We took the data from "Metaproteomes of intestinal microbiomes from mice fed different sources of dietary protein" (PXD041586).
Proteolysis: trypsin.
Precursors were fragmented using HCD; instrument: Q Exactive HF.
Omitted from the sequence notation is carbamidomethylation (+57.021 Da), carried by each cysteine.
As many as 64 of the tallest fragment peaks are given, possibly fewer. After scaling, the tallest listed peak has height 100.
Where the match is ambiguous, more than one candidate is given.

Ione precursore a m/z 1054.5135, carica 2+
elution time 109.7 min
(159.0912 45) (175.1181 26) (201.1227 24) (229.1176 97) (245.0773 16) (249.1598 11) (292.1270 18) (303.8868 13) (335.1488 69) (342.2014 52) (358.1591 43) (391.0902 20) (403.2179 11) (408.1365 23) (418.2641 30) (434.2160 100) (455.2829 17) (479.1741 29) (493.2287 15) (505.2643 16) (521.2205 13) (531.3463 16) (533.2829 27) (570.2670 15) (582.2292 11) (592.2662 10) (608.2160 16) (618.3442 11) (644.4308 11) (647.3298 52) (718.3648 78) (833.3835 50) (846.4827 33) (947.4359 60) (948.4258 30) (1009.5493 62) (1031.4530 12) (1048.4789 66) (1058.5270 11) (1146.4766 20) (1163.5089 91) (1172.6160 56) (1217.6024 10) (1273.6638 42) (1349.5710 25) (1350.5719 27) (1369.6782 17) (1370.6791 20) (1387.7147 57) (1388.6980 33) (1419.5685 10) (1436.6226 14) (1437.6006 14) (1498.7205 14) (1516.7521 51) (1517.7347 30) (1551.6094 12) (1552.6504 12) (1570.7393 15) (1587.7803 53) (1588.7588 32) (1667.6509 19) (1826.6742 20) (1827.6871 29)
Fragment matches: 418.2641 [y(4)+], 531.3463 [y(5)+], 644.4308 [y(6)+], 846.4827 [y(8)+], 1009.5493 [y(9)+], 1172.6160 [y(10)+], 1273.6638 [y(11)+], 1387.7147 [y(12)+], 1516.7521 [y(13)+], 1587.7803 [y(14)+], 229.1176 [b(2)+], 358.1591 [b(3)+], 521.2205 [b(4)+], 592.2662 [b(5)+], 1369.6782 [y(12)-H2O+], 1370.6791 [y(12)-NH3+], 1498.7205 [y(13)-H2O+], 1570.7393 [y(14)-NH3+], 201.1227 [a(2)+], 493.2287 [a(4)+], 342.2014 [int. DII], 408.1365 [int. DEY], 479.1741 [int. DEYA]
Suggested sequence: IDEYAENTYYSDIISALK
Estimated probability: 90%
Could also be: none found
Modifications: none
Calculated mass: 2106.9997 Da
Precursor error: +6.0 ppm
Explained intensity: 40%
Observed mass: 2107.012 Da